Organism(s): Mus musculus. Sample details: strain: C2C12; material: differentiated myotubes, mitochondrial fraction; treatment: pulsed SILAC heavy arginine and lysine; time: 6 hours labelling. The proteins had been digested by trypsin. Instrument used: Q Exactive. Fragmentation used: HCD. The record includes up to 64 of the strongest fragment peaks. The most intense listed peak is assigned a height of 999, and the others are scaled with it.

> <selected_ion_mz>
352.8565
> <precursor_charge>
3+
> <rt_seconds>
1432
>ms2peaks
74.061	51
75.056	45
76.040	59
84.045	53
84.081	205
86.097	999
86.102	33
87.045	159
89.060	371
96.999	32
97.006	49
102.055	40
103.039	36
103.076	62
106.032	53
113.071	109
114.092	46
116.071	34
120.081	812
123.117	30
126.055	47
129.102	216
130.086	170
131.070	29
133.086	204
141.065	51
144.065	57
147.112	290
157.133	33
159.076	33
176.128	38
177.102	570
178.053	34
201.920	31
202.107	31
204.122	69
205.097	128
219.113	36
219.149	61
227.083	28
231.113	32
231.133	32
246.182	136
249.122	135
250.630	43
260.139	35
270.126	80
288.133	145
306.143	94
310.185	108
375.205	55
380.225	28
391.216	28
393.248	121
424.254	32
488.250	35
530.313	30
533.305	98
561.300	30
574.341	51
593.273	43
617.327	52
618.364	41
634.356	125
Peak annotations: 74.061 [y1 2+] | 84.081 [immonium K-NH3] | 86.097 [immonium L/I] | 120.081 [immonium F] | 129.102 [y1-H2O] | 130.086 [y1-NH3] | 147.112 [y1] | 246.182 [y2] | 288.133 [internal SAF-H2O] | 306.143 [internal SAF] | 375.205 [b3] | 393.248 [y3] | 533.305 [y5-H2O] | 593.273 [b5]
Assignment: (+57.02)-LGFMSAFVK
Conf.: 60%